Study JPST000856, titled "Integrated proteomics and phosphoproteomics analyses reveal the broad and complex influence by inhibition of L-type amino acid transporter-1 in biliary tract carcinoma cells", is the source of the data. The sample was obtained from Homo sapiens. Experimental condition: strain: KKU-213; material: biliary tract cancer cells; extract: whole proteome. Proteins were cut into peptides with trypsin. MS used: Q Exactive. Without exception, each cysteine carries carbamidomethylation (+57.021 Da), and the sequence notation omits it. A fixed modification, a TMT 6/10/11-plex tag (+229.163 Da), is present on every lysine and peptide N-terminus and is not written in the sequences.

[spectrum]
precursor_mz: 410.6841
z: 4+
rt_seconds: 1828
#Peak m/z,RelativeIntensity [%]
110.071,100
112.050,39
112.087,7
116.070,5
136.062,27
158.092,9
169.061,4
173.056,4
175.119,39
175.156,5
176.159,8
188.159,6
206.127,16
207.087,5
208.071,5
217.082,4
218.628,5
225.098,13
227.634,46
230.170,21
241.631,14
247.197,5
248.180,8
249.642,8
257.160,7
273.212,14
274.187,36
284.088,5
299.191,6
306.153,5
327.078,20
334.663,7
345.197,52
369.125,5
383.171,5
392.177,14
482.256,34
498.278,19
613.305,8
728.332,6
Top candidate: N[Deamidated]HEGDEDDSHVR
P(correct): 0.99
PTMs: deamidation on N1; Molecular formula: C62[13C]4H99N20[15N]O28; Explained intensity: 66%; Bonds covered: 11 of 11; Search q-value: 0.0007; Taxon: Homo sapiens; Observed mass: 1638.707 Da
Interpreted peaks: 175.119 y1, 274.187 y2, 206.127 y3²⁺, 498.278 y4, 249.642 y4²⁺, 613.305 y5, 728.332 y6, 345.197 b1, 482.256 b2, 241.631 b2²⁺, 306.153 b3²⁺, 334.663 b4²⁺, 392.177 b5²⁺, 158.092 y1-NH3, 257.160 y2-NH3, 383.171 b5-H2O²⁺, 173.056 int GD, 207.087 int SH-H2O, 225.098 int SH, 110.071 H immonium, 112.087 R-NH3 immonium, 230.170 whole tag